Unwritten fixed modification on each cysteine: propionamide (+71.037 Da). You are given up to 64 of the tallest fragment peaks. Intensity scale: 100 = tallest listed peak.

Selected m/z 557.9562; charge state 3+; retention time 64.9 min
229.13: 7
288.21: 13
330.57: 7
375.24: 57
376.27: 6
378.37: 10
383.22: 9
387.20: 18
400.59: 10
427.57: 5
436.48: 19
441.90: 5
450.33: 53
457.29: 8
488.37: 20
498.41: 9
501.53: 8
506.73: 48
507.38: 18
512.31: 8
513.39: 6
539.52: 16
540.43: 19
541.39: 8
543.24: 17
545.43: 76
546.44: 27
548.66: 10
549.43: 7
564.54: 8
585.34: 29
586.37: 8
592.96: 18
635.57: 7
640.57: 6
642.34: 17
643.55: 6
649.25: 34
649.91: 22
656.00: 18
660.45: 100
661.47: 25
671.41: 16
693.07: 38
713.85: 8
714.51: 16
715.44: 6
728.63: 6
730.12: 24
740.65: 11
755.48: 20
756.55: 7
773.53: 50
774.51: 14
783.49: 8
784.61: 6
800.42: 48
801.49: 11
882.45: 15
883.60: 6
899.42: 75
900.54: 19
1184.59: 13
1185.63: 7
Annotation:
- y6, 660.45
- y5, 545.43
- b8, 899.42
- y3, 375.24
- b8 2+, 450.33
- y7, 773.53
- b7, 800.42
- b9 2+, 506.73
- b13 2+, 693.07
- b12 2+, 649.25
- y5 isotope, 546.44
- y6 isotope, 661.47
- y7-H2O, 755.48
- y4, 488.37
- b8 isotope, 900.54
- b11 2+, 592.96
- y7 2+, 387.20
- y6-H2O, 642.34
- b5, 543.24
- b6, 671.41
- b8-NH3, 882.45
- y7 isotope, 774.51
- y2, 288.21
- b11, 1184.59
- b14-H2O 2+, 740.65
- b7 isotope, 801.49
- y7-H2O 2+, 378.37
- b10 2+, 564.54
- y9 2+, 501.53
- b11 isotope, 1185.63
- b2, 229.13
- y7-H2O isotope, 756.55
- y3 isotope, 376.27
- b12-H2O 2+, 640.57
- b8-NH3 isotope, 883.60
Suggested sequence: IDNAEQEVLDGLSLR
Probability: 99%
PTMs: none
Chemical formula: C70H118N20O27
Monoisotopic mass: 1670.8475 Da
Error: -0.5 ppm
Bonds covered: 10 of 14
Precursor neutral mass: 1670.847 Da
Order not shown by the fragments: I1-D2, N3-E5, L14-R15

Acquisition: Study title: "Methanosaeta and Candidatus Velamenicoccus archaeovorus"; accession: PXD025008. Sample details: run type: fraction series; organism: Methanosaeta and Candidatus Velamenicoccus archaeovorus (enrichment culture); material: cells; medium: methanogenic medium with limonene as carbon source; extract: 10 000 S pellet (10kS cells); fraction: gel slice 04. Proteolysis: trypsin. Fragmentation by CID; spectra measured on LTQ Orbitrap Velos. Fragment masses are of low resolution, good to about 0.5 m/z.